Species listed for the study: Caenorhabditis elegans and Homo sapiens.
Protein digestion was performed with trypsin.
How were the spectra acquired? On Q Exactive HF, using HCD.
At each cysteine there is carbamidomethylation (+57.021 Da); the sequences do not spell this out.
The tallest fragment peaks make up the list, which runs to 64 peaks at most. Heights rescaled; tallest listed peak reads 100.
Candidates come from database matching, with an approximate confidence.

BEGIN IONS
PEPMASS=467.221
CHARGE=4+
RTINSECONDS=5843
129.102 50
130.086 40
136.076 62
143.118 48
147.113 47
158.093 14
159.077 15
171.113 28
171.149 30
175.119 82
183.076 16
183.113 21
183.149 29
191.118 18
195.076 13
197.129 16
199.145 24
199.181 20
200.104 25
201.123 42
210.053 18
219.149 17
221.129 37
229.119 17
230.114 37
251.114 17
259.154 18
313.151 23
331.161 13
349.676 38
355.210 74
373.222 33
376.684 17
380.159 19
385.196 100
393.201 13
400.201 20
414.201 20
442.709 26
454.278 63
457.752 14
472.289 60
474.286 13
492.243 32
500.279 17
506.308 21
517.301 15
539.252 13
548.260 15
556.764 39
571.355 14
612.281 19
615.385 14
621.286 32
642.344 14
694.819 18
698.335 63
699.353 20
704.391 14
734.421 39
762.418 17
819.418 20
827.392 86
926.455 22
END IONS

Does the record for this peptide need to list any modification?
No reportable modification.

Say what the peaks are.
175.119 y1; 517.301 y3; 259.154 y3²⁺; 385.196 y5²⁺; 442.709 y6²⁺; 492.243 y7²⁺; 556.764 y8²⁺; 621.286 y9²⁺; 694.819 y10²⁺; 230.114 b2; 331.161 b3; 158.093 y1-NH3; 376.684 y5-NH3²⁺; 612.281 y9-H2O²⁺; 313.151 b3-H2O

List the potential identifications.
{"TQTFFEEVDHDRWR": "confident"}

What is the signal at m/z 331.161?
Peak m/z 331.161 -> b3: the first 3 residues (TQT), charge 1+.

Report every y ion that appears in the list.
y1, y3, y5, y6, y7, y8, y9 and y10.

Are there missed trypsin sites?
1 left uncut: after R12.